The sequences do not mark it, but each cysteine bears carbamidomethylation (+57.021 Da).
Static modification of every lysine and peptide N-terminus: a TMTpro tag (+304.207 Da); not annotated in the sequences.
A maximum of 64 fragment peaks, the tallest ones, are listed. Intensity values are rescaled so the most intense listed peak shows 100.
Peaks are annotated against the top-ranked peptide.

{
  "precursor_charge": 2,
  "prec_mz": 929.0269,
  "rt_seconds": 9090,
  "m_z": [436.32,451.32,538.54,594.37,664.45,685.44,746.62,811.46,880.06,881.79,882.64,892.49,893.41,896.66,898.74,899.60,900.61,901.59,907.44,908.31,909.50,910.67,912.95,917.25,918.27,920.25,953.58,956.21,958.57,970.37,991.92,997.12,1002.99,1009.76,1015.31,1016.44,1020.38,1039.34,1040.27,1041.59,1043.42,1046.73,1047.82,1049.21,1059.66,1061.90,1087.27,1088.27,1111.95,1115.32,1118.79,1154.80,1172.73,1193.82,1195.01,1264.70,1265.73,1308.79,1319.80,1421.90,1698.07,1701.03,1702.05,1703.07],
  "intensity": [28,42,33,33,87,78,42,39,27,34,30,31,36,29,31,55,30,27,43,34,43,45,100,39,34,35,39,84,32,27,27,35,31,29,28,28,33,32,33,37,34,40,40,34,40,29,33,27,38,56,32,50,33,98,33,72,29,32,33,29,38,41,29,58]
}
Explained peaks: b1+ at 436.32, y1+ at 451.32, y2+ at 538.54, b3+ at 664.45, y3+ at 685.44, b4+ at 811.46, y5+ at 899.60, y5+ iso1 at 900.61, precursor-H2O++ at 920.25, b5+ at 958.57, b6-H2O+ at 1041.59, y6+ at 1046.73, b6+ at 1059.66, b7+ at 1172.73, y7+ at 1193.82, y7+ iso1 at 1195.01, y8+ at 1308.79, b8+ at 1319.80, y9+ at 1421.90
Sequence: MLDFFTIFSK - high
Modifications: only the fixed ones; Intensity explained: 33%; Bonds covered: 9 of 9; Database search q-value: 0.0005; Source protein: Signal recognition particle receptor subunit alpha (SRPRA, P08240); Position in protein: 1-10; Taxon: Homo sapiens; Measured neutral mass: 1856.039 Da

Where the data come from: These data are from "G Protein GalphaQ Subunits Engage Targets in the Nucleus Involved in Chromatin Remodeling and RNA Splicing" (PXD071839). The material is from Homo sapiens. Experimental condition: strain: HEK293A; material: cells; extract: streptavidin pulldown of biotinylated proteins; multiplexed conditions: Galphaq(Q209L)-TurboID, Galphaq(wild type)-TurboID, TurboID-CaaX control. Digest: trypsin. The instrument was Orbitrap Fusion, and the fragmentation method was CID. Fragments were measured at unit resolution, so match them within 0.5 m/z.